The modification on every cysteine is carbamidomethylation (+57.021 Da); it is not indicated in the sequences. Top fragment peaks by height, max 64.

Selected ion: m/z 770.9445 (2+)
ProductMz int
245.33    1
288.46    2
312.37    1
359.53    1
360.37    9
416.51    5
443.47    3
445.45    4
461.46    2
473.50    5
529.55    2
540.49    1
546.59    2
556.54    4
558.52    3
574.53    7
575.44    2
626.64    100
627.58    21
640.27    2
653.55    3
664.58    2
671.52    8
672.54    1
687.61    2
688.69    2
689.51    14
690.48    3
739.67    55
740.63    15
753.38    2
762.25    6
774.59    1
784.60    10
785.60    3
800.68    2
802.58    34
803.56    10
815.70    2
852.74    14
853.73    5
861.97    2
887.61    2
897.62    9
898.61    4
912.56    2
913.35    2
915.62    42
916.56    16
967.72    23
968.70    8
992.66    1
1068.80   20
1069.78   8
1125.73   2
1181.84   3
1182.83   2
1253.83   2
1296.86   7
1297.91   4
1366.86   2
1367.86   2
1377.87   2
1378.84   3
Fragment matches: 626.64 y6 | 739.67 y7 | 915.62 b8 | 802.58 b7 | 967.72 y9 | 627.58 y6 isotope | 1068.80 y10 | 916.56 b8 isotope | 740.63 y7 isotope | 689.51 b6 | 852.74 y8 | 784.60 b7-H2O | 803.56 b7 isotope | 360.37 b3 | 897.62 b8-H2O | 1069.78 y10 isotope | 968.70 y9 isotope | 671.52 b6-H2O | 574.53 b5 | 1296.86 y12 | 762.25 precursor-H2O 2+ | 473.50 b4 | 853.73 y8 isotope | 416.51 y4 | 445.45 a4 | 556.54 b5-H2O | 1297.91 y12 isotope | 898.61 b8-H2O isotope | 690.48 b6 isotope | 1181.84 y11 | 887.61 a8 | 1125.73 b10 | 529.55 y5 | 288.46 y2 | 1253.83 b12 | 575.44 b5 isotope | 672.54 b6-H2O isotope | 245.33 b2
Sequence: MIDLTDILPLGAIR
Probability: 0.99
Backbone bonds with an ion: 10 of 13; Observed mass: 1539.874 Da; Stretches of unproven order: M1-I2, G11-A12, I13-R14

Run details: Biological source: Cutibacterium granulosum DSM 20700. Peptides were produced with trypsin as the protease. Peptides were fragmented with CID and the spectra were recorded on Orbitrap Fusion Lumos. Expect fragment mass errors of up to 0.5 m/z.